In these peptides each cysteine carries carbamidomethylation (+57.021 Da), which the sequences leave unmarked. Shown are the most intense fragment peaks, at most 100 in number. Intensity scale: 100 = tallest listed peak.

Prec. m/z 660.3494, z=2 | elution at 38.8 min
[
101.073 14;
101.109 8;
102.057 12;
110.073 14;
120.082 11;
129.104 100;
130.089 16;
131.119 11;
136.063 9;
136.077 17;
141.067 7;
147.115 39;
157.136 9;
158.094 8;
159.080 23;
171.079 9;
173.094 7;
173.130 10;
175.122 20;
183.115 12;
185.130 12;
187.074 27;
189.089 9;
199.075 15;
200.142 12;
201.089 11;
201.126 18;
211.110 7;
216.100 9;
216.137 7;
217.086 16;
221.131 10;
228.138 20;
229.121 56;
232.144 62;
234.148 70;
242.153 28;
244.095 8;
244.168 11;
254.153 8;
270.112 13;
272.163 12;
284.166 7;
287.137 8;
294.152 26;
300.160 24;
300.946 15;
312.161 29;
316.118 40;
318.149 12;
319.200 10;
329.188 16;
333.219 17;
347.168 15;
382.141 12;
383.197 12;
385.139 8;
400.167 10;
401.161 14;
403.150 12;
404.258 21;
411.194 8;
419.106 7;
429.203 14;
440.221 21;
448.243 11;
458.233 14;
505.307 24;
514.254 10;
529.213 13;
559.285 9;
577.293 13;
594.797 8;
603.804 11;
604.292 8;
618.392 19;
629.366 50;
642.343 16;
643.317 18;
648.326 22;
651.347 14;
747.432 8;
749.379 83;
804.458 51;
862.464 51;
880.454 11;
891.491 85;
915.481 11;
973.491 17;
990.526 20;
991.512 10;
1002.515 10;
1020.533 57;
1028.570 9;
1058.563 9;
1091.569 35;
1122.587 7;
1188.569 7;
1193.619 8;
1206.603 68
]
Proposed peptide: ESLQITAEETAK
Estimated confidence: secure
Modified residues: none | Chemical formula: C55H94N14O23 | Theoretical neutral mass: 1318.6616 Da | Mass error: +17.1 ppm
Assignments:
101.07	immonium Q
101.11	immonium K
102.06	a1
129.10	y1-H2O
130.09	y1-NH3
147.12	y1
189.09	a2
199.08	b2-H2O
200.14	y2-H2O
201.13	y2-NH3
217.09	b2
312.16	b3-H2O
319.20	y3
329.19	internal-SLQ
440.22	b4-H2O
448.24	y4
458.23	b4
559.29	y5-H2O
577.29	y5
648.33	y6
651.35	precursor-H2O 2+
749.38	y7
862.46	y8
973.49	y9-NH3
990.53	y9

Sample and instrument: Conditions of this sample: material: bacterial cells; medium: meat simulation medium; time: exponential growth phase. The protease here was trypsin. The peptide ions were fragmented by HCD; the mass spectrometer was Q Exactive HF-X.